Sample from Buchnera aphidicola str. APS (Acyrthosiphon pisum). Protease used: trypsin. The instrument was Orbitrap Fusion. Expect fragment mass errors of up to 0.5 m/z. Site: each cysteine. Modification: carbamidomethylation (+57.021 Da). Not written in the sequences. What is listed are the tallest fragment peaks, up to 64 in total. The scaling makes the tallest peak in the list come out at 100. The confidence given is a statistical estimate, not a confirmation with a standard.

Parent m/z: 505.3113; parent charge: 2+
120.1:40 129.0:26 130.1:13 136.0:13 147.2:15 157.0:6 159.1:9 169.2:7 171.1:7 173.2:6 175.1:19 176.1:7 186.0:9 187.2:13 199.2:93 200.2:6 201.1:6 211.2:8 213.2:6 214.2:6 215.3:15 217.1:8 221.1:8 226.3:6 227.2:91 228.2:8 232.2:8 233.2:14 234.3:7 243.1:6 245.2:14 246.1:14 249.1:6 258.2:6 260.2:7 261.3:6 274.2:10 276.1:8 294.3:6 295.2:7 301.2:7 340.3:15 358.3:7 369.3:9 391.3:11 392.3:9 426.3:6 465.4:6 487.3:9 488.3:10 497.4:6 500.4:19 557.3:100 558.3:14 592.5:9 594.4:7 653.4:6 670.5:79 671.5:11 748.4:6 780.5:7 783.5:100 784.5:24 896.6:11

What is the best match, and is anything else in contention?
#1 IIILGGGPNR (0.99)

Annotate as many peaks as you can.
ion	m/z
y(1)	175.1
a(2)	199.2
b(2)	227.2
b(3)	340.3
y(3)-NH3	369.3
y(4)-NH3	426.3
y(5)	500.4
y(6)	557.3
y(6)+i	558.3
y(7)-NH3	653.4
y(7)	670.5
y(7)+i	671.5
y(8)	783.5
y(8)+i	784.5
y(9)	896.6

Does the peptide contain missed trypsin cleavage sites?
Missed sites: 0.

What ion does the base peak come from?
What appears at m/z 557.3 is y(6), namely the last 6 residues (GGGPNR), charge 1+.

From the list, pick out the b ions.
b2 and b3.